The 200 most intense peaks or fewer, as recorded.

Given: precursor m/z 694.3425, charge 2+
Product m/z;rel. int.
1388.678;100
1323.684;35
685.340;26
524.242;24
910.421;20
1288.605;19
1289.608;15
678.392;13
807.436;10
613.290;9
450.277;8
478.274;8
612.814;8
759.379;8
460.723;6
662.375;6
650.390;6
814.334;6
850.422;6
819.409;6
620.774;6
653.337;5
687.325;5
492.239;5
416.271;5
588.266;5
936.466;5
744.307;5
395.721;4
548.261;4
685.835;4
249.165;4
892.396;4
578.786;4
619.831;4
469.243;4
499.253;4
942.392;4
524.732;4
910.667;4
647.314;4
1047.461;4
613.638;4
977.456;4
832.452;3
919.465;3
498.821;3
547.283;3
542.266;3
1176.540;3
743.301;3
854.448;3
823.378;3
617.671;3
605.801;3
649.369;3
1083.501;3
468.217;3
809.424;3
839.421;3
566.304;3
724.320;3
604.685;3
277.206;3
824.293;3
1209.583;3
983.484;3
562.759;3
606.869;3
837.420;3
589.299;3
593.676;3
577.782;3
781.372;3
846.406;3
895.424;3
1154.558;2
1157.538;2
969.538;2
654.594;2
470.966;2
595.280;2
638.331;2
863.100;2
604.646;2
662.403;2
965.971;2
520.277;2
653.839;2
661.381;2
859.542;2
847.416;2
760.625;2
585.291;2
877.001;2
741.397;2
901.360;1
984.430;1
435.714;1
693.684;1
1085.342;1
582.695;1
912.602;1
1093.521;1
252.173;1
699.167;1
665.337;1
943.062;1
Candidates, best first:
- VLGAHSLEEM[+15.9949]ASK, 99%
Modifications: oxidation on M10
Molecular formula: C58H98N16O21S
Error: -7.8 ppm
Matched intensity: 32%
Cleavages seen: 10 of 12
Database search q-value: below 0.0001
Source protein: 6-phosphogluconate dehydrogenase, decarboxylating (PGD, A0A3S5ZPM3)
Location: 128-140
Species: Bos taurus
Measured neutral mass: 1386.670 Da
Assignments: 252.173 b3-H2O | 450.277 a5 | 478.274 b5 | 492.239 y9-CH4SO++ | 524.242 y9++ | 542.266 b10++ | 577.782 b11++ | 588.266 y11++ | 678.392 b7 | 685.340 precursor-H2O++ | 685.835 precursor-H2O++ isotope | 807.436 b8 | 823.378 y7 | 892.396 y8-H2O | 910.421 y8 | 936.466 b9 | 1047.461 y9 | 1083.501 b10 | 1154.558 b11 | 1157.538 y11-H2O | 1288.605 y12 | 1289.608 y12 isotope

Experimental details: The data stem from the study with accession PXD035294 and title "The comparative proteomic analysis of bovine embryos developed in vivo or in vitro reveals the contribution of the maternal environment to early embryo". In terms of species, the sample is from Bos taurus. Sample conditions: material: pool of 4 embryos; time: 8-12 cell stage. Digestion: trypsin. Acquisition instrument: timsTOF.